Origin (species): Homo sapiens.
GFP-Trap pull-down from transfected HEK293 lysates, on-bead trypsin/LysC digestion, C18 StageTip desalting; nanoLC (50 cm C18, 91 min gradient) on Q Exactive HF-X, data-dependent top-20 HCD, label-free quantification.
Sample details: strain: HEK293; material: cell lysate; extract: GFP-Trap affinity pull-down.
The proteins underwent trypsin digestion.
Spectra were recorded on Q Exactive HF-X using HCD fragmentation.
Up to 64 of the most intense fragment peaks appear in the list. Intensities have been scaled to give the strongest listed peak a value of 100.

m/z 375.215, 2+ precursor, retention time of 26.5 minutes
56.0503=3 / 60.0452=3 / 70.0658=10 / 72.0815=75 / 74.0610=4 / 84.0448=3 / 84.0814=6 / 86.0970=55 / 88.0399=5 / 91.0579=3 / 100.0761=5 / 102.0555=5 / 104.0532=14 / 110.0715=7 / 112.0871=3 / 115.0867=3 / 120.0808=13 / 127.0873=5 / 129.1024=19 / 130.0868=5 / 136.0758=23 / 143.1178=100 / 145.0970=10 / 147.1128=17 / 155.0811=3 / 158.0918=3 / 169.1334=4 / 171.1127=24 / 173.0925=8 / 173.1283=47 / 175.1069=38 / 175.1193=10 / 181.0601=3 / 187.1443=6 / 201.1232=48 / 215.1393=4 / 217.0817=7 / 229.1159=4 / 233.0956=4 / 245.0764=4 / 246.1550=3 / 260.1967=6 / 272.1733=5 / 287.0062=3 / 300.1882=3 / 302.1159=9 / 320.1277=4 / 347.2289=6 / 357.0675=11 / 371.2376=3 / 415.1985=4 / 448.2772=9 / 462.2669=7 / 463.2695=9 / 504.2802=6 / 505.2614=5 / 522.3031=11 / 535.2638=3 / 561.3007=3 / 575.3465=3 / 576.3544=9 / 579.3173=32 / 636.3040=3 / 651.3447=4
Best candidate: AVMTSIK, probability 99%
Formula: C32H60N8O10S; Theoretical neutral mass: 748.4153 Da; Cleavages seen: 5 of 6; Protein match: Isoleucine--tRNA ligase, cytoplasmic (IARS1, P41252); Organism: Homo sapiens; Order not fixed by the main ion series: A1-V2
Peak identities: 143.1178 = a2, 72.0815 = imm. V, 86.0970 = imm. L/I, 201.1232 = internal SI, 173.1283 = internal SI-CO, 579.3173 = y5, 171.1127 = b2, 129.1024 = y1-H2O, 147.1128 = y1, 104.0532 = imm. M, 448.2772 = y4, 302.1159 = internal MTS-H2O, 260.1967 = y2, 84.0814 = imm. K-NH3, 347.2289 = y3, 130.0868 = y1-NH3, 74.0610 = imm. T, 233.0956 = internal MT, 320.1277 = internal MTS, 561.3007 = y5-H2O, 60.0452 = imm. S